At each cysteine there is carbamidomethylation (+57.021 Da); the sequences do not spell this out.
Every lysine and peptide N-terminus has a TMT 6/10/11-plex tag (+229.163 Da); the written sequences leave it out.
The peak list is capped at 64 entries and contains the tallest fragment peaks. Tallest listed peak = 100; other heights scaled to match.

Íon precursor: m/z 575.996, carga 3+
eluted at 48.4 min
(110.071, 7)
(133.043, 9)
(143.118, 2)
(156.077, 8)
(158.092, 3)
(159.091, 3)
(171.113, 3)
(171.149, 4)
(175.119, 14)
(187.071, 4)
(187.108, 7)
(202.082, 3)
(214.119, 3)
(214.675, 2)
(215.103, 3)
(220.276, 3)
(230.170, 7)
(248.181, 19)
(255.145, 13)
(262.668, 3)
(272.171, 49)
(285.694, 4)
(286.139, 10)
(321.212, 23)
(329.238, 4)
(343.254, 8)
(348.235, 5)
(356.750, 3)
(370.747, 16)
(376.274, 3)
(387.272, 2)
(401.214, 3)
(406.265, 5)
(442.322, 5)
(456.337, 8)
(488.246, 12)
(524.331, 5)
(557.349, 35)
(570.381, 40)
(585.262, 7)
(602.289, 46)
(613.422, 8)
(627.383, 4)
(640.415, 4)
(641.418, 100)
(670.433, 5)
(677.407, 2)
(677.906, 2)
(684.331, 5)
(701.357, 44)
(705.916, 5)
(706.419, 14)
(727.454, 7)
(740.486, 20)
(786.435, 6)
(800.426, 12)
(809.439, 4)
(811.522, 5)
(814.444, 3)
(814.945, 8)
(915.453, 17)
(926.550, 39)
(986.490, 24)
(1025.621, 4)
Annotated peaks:
m/z 175.119: y1
m/z 272.171: y2
m/z 401.214: y3
m/z 488.246: y4
m/z 602.289: y5
m/z 701.357: y6
m/z 800.426: y7
m/z 915.453: y8
m/z 986.490: y9
m/z 343.254: b1
m/z 456.337: b2
m/z 570.381: b3
m/z 641.418: b4
m/z 740.486: b5
m/z 811.522: b6
m/z 926.550: b7
m/z 1025.621: b8
m/z 158.092: y1-NH3
m/z 255.145: y2-NH3
m/z 585.262: y5-NH3
m/z 684.331: y6-NH3
m/z 613.422: a4
m/z 143.118: internal-AV-CO
m/z 171.113: internal-AV
m/z 187.071: internal-AD
m/z 187.108: internal-DV-CO
m/z 202.082: internal-NS
m/z 214.119: internal-VN
m/z 215.103: internal-DV
m/z 286.139: internal-VAD
m/z 230.170: cleaved tag
Peptide: LINAVADVVNSEPR
P(correct): 0.99
PTMs: only the fixed ones | Elemental formula: C72[13C]4H129N20[15N]O24 | Calculated mass: 1724.9624 Da | Intensity explained: 69% | Bonds covered: 13 of 13 | Organism: Oceanidesulfovibrio marinus | Order not shown by the fragments: none

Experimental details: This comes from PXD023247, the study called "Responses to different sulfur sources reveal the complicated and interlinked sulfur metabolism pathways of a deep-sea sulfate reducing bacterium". The material is from Oceanidesulfovibrio marinus. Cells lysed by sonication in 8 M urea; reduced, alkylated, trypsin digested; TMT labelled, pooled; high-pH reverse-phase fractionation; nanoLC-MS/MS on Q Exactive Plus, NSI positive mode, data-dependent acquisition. Recorded for this sample: run type: fraction series; strain: CS1; material: cells. The protease here was trypsin. MS instrument: Q Exactive Plus | fragmentation: HCD.